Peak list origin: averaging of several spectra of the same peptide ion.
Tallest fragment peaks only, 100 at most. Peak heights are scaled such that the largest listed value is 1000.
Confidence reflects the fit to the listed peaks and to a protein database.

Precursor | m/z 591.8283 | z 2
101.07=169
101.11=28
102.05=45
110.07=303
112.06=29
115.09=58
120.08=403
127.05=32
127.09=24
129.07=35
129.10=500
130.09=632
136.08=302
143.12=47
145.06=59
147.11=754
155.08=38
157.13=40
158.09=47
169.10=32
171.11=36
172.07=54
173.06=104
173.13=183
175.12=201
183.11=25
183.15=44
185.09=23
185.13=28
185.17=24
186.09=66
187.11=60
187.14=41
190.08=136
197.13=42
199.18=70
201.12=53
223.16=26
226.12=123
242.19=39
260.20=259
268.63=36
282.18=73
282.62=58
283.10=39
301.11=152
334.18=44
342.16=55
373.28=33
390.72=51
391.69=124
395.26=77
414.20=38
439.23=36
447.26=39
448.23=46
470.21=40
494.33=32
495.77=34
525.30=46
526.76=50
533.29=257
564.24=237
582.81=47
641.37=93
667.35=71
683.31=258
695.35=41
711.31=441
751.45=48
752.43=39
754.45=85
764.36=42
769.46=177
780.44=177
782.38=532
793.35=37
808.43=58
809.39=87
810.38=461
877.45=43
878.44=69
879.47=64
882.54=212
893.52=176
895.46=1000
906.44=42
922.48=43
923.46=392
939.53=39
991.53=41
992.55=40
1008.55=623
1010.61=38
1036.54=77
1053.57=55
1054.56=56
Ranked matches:
1. DGQIQFVLLK + a sodium ion in place of a proton (+21.982 Da) (site open): firm, 98%
Fragment ions:
147.11,y1
260.20,y2
373.28,y3
564.24,b5
711.31,b6
810.38,b7
923.46,b8
1036.54,b9
129.10,y1-H2O
130.09,y1-NH3
242.19,y2-H2O
793.35,b7-NH3
906.44,b8-NH3
683.31,a6
782.38,a7
895.46,a8
1008.55,a9
101.07,imm(Q)
101.11,imm(K)
120.08,imm(F)

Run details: Sample from Escherichia coli. The technique used to fragment the peptides was HCD.